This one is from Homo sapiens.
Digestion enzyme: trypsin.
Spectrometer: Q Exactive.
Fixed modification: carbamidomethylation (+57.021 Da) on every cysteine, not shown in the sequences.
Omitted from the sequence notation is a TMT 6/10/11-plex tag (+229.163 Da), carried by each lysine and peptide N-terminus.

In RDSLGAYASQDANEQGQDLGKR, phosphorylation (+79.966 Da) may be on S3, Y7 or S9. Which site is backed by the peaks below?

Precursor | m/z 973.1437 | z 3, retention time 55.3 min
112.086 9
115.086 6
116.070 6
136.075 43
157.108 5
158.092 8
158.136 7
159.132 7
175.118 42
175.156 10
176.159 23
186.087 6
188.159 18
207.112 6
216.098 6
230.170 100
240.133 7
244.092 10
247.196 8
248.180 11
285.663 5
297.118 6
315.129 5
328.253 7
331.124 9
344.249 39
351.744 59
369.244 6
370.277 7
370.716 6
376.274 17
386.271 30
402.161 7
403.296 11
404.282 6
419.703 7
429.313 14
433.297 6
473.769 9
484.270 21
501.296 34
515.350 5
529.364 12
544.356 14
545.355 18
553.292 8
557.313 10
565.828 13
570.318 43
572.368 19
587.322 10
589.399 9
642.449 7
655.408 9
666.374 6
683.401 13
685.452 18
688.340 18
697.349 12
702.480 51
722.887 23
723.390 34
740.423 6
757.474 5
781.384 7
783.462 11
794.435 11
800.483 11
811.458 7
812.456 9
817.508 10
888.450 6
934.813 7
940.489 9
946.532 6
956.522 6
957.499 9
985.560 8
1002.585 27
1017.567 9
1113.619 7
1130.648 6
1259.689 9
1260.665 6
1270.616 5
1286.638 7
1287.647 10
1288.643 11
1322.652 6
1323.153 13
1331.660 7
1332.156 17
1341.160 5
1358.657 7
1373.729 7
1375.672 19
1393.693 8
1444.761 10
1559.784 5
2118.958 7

With the modification on S3 there is a fit to b5++ at 419.703 and b4 at 781.384; with it on Y7 there is not. There is a fit between b5++ at 419.703 and b4 at 781.384 and S3, and none between b5++ at 419.703 and b4 at 781.384 and S9. The peptide is RDS(ph)LGAYASQDANEQGQDLGKR, with the modification on S3.

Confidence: 0.99
What each peak is: 175.118 (y1), 589.399 (y3), 702.480 (y4), 351.744 (y4++), 817.508 (y5), 1002.585 (y7), 1130.648 (y8), 565.828 (y8++), 1259.689 (y9), 1373.729 (y10), 1444.761 (y11), 722.887 (y11++), 1559.784 (y12), 386.271 (b1), 501.296 (b2), 781.384 (b4), 419.703 (b5++), 157.108 (y1-H2O), 158.092 (y1-NH3), 515.350 (y2-NH3), 572.368 (y3-NH3), 685.452 (y4-NH3), 800.483 (y5-NH3), 985.560 (y7-NH3), 1113.619 (y8-NH3), 557.313 (y8-NH3++), 484.270 (b2-NH3), 570.318 (b3-H3PO4), 285.663 (b3-H3PO4++), 683.401 (b4-H3PO4), 740.423 (b5-H3PO4), 370.716 (b5-H3PO4++), 811.458 (b6-H3PO4), 1375.672 (b11-H3PO4), 688.340 (b11-H3PO4++), 1323.153 (b21-H3PO4++), 940.489 (prec-H3PO4+++), 186.087 (internal-AN), 216.098 (internal-SQ), 244.092 (internal-QD), 315.129 (internal-QDA), 331.124 (internal-SQD), 402.161 (internal-ASQD), 112.086 (Imm-R-NH3), 136.075 (Imm-Y), 230.170 (tag ion), 723.390 (y11++ 13C)